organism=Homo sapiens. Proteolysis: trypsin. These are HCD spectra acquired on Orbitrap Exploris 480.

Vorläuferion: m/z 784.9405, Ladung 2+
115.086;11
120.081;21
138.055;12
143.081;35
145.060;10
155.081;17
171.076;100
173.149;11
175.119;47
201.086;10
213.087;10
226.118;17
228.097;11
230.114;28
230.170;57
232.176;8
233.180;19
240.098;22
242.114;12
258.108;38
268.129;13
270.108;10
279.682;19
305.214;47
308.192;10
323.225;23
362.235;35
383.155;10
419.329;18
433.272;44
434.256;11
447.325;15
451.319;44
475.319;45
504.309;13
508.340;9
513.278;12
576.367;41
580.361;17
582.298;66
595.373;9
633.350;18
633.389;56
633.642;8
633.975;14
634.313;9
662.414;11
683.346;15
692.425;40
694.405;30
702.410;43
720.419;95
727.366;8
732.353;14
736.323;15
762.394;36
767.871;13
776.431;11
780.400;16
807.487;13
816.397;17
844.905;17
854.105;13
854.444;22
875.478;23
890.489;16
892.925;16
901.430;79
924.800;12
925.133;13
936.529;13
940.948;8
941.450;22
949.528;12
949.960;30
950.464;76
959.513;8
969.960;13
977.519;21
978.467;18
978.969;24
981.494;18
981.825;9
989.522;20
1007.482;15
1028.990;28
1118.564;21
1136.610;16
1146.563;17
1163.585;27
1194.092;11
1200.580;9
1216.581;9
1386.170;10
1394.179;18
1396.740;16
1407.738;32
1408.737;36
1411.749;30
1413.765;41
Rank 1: (tmtpro)-QAEELNEK(tmtpro)
Chance of being right: 90%
Also possible: none in contention
Mods: a TMTpro tag on the N-terminus and a TMTpro tag on K8
Error: -2.4 ppm
Cleavages seen: 7 of 7
Protein: ATP-dependent DNA helicase Q1 (RECQL, P46063)
Residues: 502-509
Organism: Homo sapiens
Precursor neutral mass: 1567.866 Da
Order not shown by the fragments: none
Peak identities: tag ion at 305.21; b1 at 433.27; y1 at 451.32; b2 at 504.31; y2 at 580.36; b3 at 633.35; y3 at 694.41; b4 at 762.39; parent-17(2+) at 776.43; y4 at 807.49; b5 at 875.48; y5 at 936.53; b6 at 989.52; b7 at 1118.56; y7 at 1136.61